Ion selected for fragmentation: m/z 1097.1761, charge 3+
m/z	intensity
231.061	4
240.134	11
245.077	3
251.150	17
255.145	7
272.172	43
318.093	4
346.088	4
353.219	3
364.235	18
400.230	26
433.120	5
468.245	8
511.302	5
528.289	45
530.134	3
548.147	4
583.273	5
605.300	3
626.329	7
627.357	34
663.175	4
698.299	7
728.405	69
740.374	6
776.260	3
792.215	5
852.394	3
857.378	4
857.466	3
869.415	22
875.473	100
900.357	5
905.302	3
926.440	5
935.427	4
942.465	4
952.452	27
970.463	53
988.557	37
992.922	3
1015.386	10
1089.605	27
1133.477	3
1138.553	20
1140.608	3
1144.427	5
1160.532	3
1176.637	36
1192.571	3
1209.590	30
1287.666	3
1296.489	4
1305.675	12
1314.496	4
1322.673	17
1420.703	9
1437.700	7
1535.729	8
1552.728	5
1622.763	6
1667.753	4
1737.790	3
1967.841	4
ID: IHLFDNETPAALDDDSDDESTLFTVQQPR, probability 0.99
Molecular formula: C141H213N37O54
Calculated monoisotopic mass: 3288.5059 Da
Precursor error: +0.2 ppm
Intensity explained: 91%
Backbone bonds with an ion: 25 of 28
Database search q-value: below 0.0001
Source protein: Putative mitochondrial fusion protein (CTHT_0025000, G0S5P5)
Location: 134-162
Species: Chaetomium thermophilum
Neutral mass: 3288.506 Da
Assigned peaks: int. DD 231.061, int. PAA 240.134, int. DE 245.077, b2 251.150, y2-NH3 255.145, y2 272.172, int. DDS 318.093, int. DDD 346.088, int. PAAL 353.219, b3 364.235, y3 400.230, int. DDDS 433.120, int. PAALD 468.245, b4 511.302, y4 528.289, int. PAALDD 583.273, b11^2 605.300, b5 626.329, y5 627.357, y6 728.405, b6 740.374, b7-NH3 852.394, y7-H2O 857.466, b7 869.415, y7 875.473, a8 942.465, b8-H2O 952.452, b8 970.463, y8 988.557, b18^2 992.922, y9 1089.605, b10 1138.553, y21^2 1160.532, y10 1176.637, b11-NH3 1192.571, b11 1209.590, y11-H2O 1287.666, y11 1305.675, b12 1322.673, y12 1420.703, b13 1437.700, y13 1535.729, b14 1552.728, y14 1622.763, b15 1667.753, y15 1737.790, y17 1967.841

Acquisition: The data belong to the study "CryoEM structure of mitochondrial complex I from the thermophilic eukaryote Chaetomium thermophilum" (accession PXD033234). The sample comes from Thermochaetoides thermophila. Sample conditions: material: purified mitochondrial complex I. Cleaved with trypsin. Acquisition: HCD on Orbitrap Fusion Lumos.